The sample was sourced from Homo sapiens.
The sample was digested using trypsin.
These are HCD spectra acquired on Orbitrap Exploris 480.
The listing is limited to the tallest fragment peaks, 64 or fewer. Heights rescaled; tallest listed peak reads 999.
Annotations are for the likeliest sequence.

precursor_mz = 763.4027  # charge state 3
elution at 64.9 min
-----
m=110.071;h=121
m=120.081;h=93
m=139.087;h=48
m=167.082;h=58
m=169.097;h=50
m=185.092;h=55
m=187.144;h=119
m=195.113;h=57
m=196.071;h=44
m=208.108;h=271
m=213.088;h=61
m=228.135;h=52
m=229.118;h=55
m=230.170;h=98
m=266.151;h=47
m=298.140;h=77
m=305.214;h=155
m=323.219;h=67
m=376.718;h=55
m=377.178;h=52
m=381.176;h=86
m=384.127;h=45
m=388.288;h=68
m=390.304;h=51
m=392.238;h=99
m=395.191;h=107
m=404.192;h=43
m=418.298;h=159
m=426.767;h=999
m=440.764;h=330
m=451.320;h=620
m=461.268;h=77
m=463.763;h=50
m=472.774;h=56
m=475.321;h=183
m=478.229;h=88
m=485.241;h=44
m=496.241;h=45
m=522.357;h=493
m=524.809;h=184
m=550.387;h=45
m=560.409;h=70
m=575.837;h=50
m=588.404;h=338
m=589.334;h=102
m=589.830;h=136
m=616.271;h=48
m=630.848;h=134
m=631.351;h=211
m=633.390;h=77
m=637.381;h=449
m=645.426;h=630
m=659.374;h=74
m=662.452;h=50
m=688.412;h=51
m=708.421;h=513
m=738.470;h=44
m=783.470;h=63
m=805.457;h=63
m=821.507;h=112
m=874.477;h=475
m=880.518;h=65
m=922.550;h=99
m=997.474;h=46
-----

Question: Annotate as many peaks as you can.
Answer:
y_1 +K[TMTpro]	451.32
y_2 +A	522.36
y_3 +D	637.38
y_4 +A	708.42
y_5 +L	821.51
y_6 +T	922.55
b_1 +[TMTpro]-L	418.30
b_2 +G	475.32
b_3 +L	588.40
b_4 +G	645.43
b_5 +C[Carbamidomethyl]	805.46
b_6-H3PO4	874.48
a_1	390.30
a_3	560.41
int PA	169.10
int PP	195.11
int GLG	228.14
int PPA	266.15
int PAE	298.14
int PPAE	395.19
int PPAET	496.24
tag ion	305.21

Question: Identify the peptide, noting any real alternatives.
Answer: [TMTpro]-LGLGC[Carbamidomethyl]S[Phospho]PPAETLADAK[TMTpro]
Certainty: 0.99